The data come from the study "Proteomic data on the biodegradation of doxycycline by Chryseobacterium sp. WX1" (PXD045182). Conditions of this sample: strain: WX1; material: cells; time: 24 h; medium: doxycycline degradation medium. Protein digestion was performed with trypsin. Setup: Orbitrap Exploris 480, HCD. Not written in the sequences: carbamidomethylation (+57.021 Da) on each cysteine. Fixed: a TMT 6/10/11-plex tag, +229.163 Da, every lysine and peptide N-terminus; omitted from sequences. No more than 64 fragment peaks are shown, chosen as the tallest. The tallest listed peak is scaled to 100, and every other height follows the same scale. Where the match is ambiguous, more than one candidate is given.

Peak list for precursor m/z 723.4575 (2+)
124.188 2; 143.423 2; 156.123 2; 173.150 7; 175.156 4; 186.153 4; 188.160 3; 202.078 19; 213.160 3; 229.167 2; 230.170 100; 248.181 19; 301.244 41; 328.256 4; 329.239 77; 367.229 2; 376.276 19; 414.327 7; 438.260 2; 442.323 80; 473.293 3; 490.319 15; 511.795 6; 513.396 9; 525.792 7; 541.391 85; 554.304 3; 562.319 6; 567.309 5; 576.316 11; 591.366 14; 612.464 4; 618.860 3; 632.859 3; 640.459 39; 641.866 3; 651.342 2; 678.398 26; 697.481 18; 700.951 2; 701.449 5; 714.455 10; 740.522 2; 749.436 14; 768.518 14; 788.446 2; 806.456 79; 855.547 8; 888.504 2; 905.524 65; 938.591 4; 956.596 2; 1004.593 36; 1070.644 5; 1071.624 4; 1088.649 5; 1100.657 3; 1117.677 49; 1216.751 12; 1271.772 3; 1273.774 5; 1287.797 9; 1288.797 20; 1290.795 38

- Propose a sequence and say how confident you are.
  1) VLVVGASTNK (prob. 0.99)

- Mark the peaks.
  230.170: whole tag
541.391: b3
442.323: b2
806.456: y6
329.239: b1
905.524: y7
1117.677: y9
301.244: a1
640.459: b4
1004.593: y8
678.398: y4
376.276: y1
697.481: b5
490.319: y2
749.436: y5
591.366: y3
768.518: b6
714.455: prec-H2O²⁺
513.396: a3
855.547: b7
414.327: a2
1070.644: b9
612.464: a4
938.591: b8-H2O
473.293: y2-NH3
1100.657: y9-NH3
213.160: int LV
788.446: y6-H2O
956.596: b8
888.504: y7-NH3
740.522: a6